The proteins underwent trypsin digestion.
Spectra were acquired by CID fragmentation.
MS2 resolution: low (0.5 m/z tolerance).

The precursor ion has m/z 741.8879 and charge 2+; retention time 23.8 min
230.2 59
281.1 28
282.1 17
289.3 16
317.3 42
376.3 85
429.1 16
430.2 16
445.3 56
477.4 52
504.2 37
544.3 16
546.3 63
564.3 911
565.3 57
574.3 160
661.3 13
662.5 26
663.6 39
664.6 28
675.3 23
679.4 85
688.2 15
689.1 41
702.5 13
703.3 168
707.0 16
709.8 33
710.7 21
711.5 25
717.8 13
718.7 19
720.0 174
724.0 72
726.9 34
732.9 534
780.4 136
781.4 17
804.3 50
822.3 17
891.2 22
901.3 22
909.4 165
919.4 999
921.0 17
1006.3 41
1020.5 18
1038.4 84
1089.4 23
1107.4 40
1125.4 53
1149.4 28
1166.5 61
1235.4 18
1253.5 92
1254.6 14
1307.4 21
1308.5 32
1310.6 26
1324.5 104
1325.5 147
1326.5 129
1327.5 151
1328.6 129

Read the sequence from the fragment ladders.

A neutral mass of 1481.761 Da follows from the precursor at m/z 741.8879 with charge 2+.

y ions: C-terminus first, starting mass water plus a proton (19.018):
y1 376.3: +357.3 = K(+229.16)
y2 477.4: +101.1 = T
y3 564.3: +86.9 = S
y4 679.4: +115.1 = D
y5 780.4: +101.0 = T
y6 909.4: +129.0 = E
y7 1038.4: +129.0 = E
y8 1166.5: +128.1 = Q
Delta (MH+ - last y): 316.3 = S with the terminal +229.16

From a start of one proton (1.007), the b ions read from the N-terminal end:
b1 317.3: +316.3 = S with the terminal +229.16
b2 445.3: +128.0 = Q
b3 574.3: +129.0 = E
b4 703.3: +129.0 = E
b5 804.3: +101.0 = T
b6 919.4: +115.1 = D
b7 1006.3: +86.9 = S
b8 1107.4: +101.1 = T
MH+ minus water minus the last b ion: 357.4 = K(+229.16)

So the match is (tmt)-SQEETDSTK(tmt), and its mass works out to 1481.762 Da.

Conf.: 99%
Fragment matches: b1+ (317.3); y1+ (376.3); b2+ (445.3); y2+ (477.4); y3+ (564.3); y3+ 13C (565.3); b3+ (574.3); a4+ (675.3); y4+ (679.4); b4+ (703.3); p-H2O++ (732.9); y5+ (780.4); y5+ 13C (781.4); b5+ (804.3); b6-H2O+ (901.3); y6+ (909.4); b6+ (919.4); b7+ (1006.3); y7-H2O+ (1020.5); y7+ (1038.4); b8-H2O+ (1089.4); b8+ (1107.4); y8-NH3+ (1149.4); y8+ (1166.5)